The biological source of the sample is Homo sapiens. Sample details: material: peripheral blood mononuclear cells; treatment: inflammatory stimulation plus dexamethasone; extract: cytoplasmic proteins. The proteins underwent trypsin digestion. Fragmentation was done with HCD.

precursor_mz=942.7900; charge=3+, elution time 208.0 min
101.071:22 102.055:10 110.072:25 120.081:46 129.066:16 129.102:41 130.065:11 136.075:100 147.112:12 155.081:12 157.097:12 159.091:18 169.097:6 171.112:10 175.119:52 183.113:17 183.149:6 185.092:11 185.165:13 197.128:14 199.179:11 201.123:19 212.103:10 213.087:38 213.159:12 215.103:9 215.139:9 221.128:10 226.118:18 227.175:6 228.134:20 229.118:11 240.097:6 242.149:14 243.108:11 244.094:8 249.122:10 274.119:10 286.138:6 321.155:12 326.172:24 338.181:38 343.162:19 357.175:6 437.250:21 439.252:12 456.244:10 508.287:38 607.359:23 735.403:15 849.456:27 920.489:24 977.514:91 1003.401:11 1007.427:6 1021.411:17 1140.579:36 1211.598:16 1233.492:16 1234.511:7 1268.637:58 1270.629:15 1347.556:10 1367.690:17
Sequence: GAVDIDDN(deam)GYPDLIVGAYGANQVAVYR
Conf.: 0.99
Modified residues: deamidation on N8 | Formula: C125H188N32O43 | Monoisotopic mass: 2825.3508 Da | Precursor error: -0.9 ppm | Matched intensity: 71% | Backbone bonds with an ion: 16 of 26 | Protein match: Integrin alpha-IIb (ITGA2B, P08514)
Matched peaks: 175.119: y1, 338.181: y2, 437.250: y3, 508.287: y4, 607.359: y5, 849.456: y7, 920.489: y8, 977.514: y9, 1140.579: y10, 1268.637: y12, 129.066: b2, 228.134: b3, 343.162: b4, 456.244: b5, 1021.411: b10, 1233.492: b12, 321.155: y2-NH3, 1003.401: b10-H2O, 101.071: a2, 129.102: internal VG-CO, 157.097: internal VG, 171.112: internal AV, 185.092: internal PD-CO, 185.165: internal IV-CO, 199.179: internal LI-CO, 201.123: internal DI-CO, 213.087: internal PD, 213.159: internal IV, 215.103: internal VD, 227.175: internal LI, 229.118: internal DI, 243.108: internal NQ, 286.138: internal AVD, 326.172: internal PDL, 439.252: internal PDLI, 136.075: Imm-Y